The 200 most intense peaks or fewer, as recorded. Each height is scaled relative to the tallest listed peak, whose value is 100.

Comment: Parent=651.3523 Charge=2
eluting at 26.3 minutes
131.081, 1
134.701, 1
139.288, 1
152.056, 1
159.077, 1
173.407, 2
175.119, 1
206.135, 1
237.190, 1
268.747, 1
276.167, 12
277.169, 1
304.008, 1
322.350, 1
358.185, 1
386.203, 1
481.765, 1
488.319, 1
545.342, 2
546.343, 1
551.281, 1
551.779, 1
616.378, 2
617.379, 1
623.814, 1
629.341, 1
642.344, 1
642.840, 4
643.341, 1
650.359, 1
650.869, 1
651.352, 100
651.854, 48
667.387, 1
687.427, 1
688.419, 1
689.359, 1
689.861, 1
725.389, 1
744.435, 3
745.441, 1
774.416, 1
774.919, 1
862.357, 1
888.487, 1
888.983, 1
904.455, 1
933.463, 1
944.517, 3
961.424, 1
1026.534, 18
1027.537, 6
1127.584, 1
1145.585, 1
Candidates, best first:
  NSRPVLPFDTR (fairly confident)
Modified residues: none
Calculated monoisotopic mass: 1300.6888 Da
Bonds covered: 4 of 10
Source protein: Carbohydrate acetyl esterase/feruloyl esterase (axe1-6A, A0A0D8FSW6)
Organism: Ferrimicrobium acidiphilum
Observed mass: 1300.690 Da
Assigned peaks:
mz,ion
175.119,y1
276.167,y2
277.169,y2 iso1
358.185,b3
642.344,precursor-H2O 2+
642.840,precursor-NH3 2+
643.341,precursor-NH3 2+ iso1
651.352,precursor 2+
651.854,precursor 2+ iso1
667.387,b6
944.517,y8
1026.534,b9
1027.537,b9 iso1
1127.584,b10

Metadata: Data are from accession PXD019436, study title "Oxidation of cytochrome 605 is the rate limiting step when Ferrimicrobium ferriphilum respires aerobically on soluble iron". The sample derives from Ferrimicrobium acidiphilum DSM 19497. Conditions of this sample: strain: DSM 19497; material: cells. The sample was digested using trypsin. Instrument = Orbitrap Fusion; fragmentation = HCD.